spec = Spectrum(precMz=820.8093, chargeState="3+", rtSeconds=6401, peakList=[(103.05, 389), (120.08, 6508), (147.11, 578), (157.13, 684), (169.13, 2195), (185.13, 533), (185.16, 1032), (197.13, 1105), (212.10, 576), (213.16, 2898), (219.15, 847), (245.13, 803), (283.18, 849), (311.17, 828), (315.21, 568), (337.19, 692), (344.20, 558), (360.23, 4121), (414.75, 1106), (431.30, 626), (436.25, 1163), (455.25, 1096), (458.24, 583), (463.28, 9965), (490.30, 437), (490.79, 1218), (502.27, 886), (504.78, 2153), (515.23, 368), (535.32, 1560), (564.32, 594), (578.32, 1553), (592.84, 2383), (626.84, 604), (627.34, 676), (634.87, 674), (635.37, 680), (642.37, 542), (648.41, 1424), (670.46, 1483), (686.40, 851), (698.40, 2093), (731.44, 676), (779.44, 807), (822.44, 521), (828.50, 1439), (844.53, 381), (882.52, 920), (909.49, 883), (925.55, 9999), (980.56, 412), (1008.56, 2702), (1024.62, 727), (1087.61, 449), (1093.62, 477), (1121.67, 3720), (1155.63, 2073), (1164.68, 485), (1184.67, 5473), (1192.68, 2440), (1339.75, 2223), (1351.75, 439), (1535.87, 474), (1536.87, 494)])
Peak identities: 147.11 = y(1) +K | 490.30 = y(4) +VLM | 731.44 = y(7) +AAV | 828.50 = y(8) +P | 414.75 = y(8) 2+ | 925.55 = y(9) +P | 463.28 = y(9) 2+ | 1024.62 = y(10) +V | 1121.67 = y(11) +P | 634.87 = y(12) 2+ +F | 185.13 = b(2) +LA | 436.25 = b(5) +PPG | 686.40 = b(7) +LH | 882.52 = b(9) +PV | 1093.62 = b(12) +PGG | 1192.68 = b(13) +V | 1339.75 = b(14) +F | 1535.87 = b(16) +PV | 157.13 = a(2) | 1164.68 = a(13) | 169.13 = internal PV-CO | 185.16 = internal VL-CO | 197.13 = internal PV | 212.10 = internal PGG | 213.16 = internal VL | 245.13 = internal FP | 311.17 = internal VPGG | 337.19 = internal PPAA | 344.20 = internal VFP | 458.24 = internal PGGVF | 502.27 = internal PPGLH | 535.32 = internal PPAAVV | 120.08 = immonium F | 635.37 = y(12) 2+ isotope | 1536.87 = b(16) isotope
First choice: LAPPGLHPVPGGVFPVPPAAVVLMK 0.99
Formula: C119H190N28O26S; Error: -2.7 ppm; Bond coverage: 13 of 24; Protein match: Cleavage stimulation factor subunit 3 (CSTF3, Q12996); Location: 597-621; Protein's organism: Homo sapiens; Observed mass: 2459.406 Da

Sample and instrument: Origin (species): Homo sapiens. Conditions of this sample: material: cultured cells; method: SILAC triplex (light, medium, heavy), Q Exactive HCD DDA; mixed cell types: embryonic stem cells, embryonic stem cell-derived MSC, bone marrow-derived MSC; extract: nuclear protein fraction; fraction: 12. Fragmentation: HCD.